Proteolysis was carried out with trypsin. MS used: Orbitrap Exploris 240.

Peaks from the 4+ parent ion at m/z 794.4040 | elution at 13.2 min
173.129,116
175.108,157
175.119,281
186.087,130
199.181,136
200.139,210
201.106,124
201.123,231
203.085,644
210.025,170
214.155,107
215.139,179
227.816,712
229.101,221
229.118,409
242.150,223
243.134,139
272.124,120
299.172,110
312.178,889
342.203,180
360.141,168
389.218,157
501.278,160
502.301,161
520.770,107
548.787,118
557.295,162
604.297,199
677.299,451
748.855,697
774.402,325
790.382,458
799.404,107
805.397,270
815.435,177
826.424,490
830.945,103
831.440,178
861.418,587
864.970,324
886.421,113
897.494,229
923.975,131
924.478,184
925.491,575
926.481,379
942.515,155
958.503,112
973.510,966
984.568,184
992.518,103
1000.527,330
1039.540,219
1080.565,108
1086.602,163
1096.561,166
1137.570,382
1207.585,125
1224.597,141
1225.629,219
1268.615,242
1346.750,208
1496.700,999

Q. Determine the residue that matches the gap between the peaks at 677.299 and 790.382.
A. A residue mass of 113.084, that of leucine or isoleucine (L/I), matches the observed gap of 113.083.

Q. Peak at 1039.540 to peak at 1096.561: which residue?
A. The residue mass of glycine (G) is 57.021, which matches the gap of 57.021.

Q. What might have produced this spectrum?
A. IQERPMAVNGQVEILPMMYLALSYDHR (high, 99%)

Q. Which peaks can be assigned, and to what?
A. 173.129 internal LS-CO, 175.119 y1, 186.087 internal GQ, 201.106 internal PM-CO, 201.123 internal LS, 203.085 internal MA, 214.155 a2, 215.139 internal EI-CO, 229.101 internal PM, 229.118 internal VE, 242.150 b2, 243.134 internal EI, 312.178 y2, 342.203 internal VEI, 360.141 internal PMM, 548.787 b10 2+, 604.297 b11-NH3 2+, 677.299 y5, 748.855 y12 2+, 774.402 b14-H2O 2+, 790.382 y6, 805.397 y13 2+, 826.424 b7, 830.945 b15-H2O 2+, 831.440 b15-NH3 2+, 861.418 y7, 897.494 a8, 925.491 b8, 1039.540 b9, 1096.561 b10, 1137.570 y9, 1207.585 b11-NH3, 1268.615 y10, 1496.700 y12